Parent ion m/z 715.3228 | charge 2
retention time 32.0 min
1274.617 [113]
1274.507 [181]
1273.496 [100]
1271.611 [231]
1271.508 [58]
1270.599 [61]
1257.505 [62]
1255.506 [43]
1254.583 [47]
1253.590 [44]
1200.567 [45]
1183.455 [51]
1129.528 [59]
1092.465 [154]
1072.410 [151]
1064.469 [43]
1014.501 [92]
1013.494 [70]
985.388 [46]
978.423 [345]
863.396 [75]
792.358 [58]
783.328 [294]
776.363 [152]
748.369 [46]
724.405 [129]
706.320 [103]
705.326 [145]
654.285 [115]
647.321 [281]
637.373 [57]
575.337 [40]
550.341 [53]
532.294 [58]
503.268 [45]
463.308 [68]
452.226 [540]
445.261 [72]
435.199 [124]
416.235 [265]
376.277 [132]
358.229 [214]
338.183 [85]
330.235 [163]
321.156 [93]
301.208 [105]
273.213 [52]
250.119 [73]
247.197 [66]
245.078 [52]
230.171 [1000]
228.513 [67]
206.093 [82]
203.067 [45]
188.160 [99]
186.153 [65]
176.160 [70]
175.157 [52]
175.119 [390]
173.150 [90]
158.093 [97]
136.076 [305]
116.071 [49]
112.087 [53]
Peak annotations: imm R-NH3 112.09, imm Y 136.08, y1-NH3 158.09, y1 175.12, int(SD) 203.07, tag ion 230.17, int(DE) 245.08, y2-NH3 321.16, a1 330.24, y2 338.18, b1 358.23, y3-NH3 435.20, b2 445.26, y3 452.23, b3 532.29, b4 647.32, y5 654.29, parent-H2O++ 706.32, a5 748.37, b5 776.36, y6 783.33, b6 863.40, b7 978.42, y8 985.39, a8 1064.47, y9 1072.41, b8 1092.47
Proposed sequence: [TMT6plex]-QSSDESDNYR, 0.99
Molecular formula: C54[13C]4H89N16[15N]O25; Precursor error: -0.7 ppm; Explained intensity: 62%; Bonds covered: 9 of 9; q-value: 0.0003; Measured neutral mass: 1428.631 Da; Order not fixed by the main ion series: none

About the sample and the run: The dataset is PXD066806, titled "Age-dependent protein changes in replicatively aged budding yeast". The biological material was derived from Saccharomyces cerevisiae. Sample conditions: strain: BY4743 (diploid); material: isolated nuclei. For digestion, trypsin was used. The data come from Q Exactive.